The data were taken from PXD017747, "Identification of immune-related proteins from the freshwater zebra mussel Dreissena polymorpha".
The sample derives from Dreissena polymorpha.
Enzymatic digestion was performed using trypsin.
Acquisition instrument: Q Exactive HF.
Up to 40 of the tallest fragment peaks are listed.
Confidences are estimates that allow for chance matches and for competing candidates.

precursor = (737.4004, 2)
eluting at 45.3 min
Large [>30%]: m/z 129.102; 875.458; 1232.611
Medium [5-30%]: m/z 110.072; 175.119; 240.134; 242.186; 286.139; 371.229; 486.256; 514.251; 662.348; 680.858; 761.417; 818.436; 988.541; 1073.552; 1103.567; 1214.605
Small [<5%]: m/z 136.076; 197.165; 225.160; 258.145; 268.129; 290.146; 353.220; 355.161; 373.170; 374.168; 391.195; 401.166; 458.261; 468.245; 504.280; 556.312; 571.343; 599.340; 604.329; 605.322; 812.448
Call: IKEDLGGVGTITDR (confidence 0.99)
Modified residues: none
Formula: C62H108N18O23
Intensity explained: 72%
Protein: Apple domain-containing protein (DPMN_062230, A0A9D4C9F4)
Residues: 146-159
Species: Dreissena polymorpha
Measured neutral mass: 1472.786 Da
Order taken from the database: none
Annotated peaks: 175.119 y1, 290.146 y2, 391.195 y3, 504.280 y4, 605.322 y5, 662.348 y6, 761.417 y7, 818.436 y8, 875.458 y9, 988.541 y10, 1103.567 y11, 1232.611 y12, 680.858 y13 2+, 242.186 b2, 371.229 b3, 486.256 b4, 599.340 b5, 812.448 b8, 374.168 y3-NH3, 1214.605 y12-H2O, 225.160 b2-NH3, 353.220 b3-H2O, 468.245 b4-H2O, 458.261 a4, 571.343 a5, 240.134 internal KE-H2O, 258.145 internal KE, 286.139 internal DLG, 355.161 internal KED-H2O, 373.170 internal KED